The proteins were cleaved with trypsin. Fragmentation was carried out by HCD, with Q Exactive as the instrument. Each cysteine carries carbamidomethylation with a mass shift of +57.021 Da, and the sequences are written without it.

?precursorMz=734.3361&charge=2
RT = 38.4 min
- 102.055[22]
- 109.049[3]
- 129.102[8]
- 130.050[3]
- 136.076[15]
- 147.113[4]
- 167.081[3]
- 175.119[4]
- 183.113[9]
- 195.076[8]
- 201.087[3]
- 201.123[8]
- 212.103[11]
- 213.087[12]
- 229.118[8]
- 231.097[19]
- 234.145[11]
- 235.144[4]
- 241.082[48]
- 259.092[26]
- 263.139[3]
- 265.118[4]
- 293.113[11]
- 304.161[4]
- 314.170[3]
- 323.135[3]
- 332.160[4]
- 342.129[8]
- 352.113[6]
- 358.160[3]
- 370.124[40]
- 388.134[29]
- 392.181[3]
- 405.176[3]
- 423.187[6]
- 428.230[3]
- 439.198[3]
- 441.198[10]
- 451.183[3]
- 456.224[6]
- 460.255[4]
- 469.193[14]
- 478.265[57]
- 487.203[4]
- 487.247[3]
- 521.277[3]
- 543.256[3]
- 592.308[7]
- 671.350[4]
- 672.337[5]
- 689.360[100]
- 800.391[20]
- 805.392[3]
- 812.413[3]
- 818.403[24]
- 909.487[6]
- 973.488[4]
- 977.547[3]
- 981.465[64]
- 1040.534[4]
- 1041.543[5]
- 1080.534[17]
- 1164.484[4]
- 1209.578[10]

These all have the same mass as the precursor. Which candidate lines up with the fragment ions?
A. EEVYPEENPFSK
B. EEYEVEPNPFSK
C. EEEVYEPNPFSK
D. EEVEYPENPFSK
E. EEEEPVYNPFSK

C - EEEVYEPNPFSK.

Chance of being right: 99%
Annotated peaks:
102.055	a1
129.102	y1-H2O
136.076	Y immonium
147.113	y1
201.123	EV-CO internal
212.103	PN internal
229.118	EV internal
231.097	a2
234.145	y2
235.144	VY-CO internal
241.082	b2-H2O
259.092	b2
263.139	VY internal
265.118	YE-CO internal
293.113	YE internal
332.160	PFS internal
358.160	EEV internal
370.124	b3-H2O
388.134	b3
392.181	EVY internal
456.224	PNPF internal
460.255	y4-H2O
469.193	b4-H2O
478.265	y4
487.203	b4
543.256	PNPFS internal
592.308	y5
671.350	y6-H2O
672.337	y6-NH3
689.360	y6
800.391	y7-H2O
818.403	y7
981.465	y8
1080.534	y9
1209.578	y10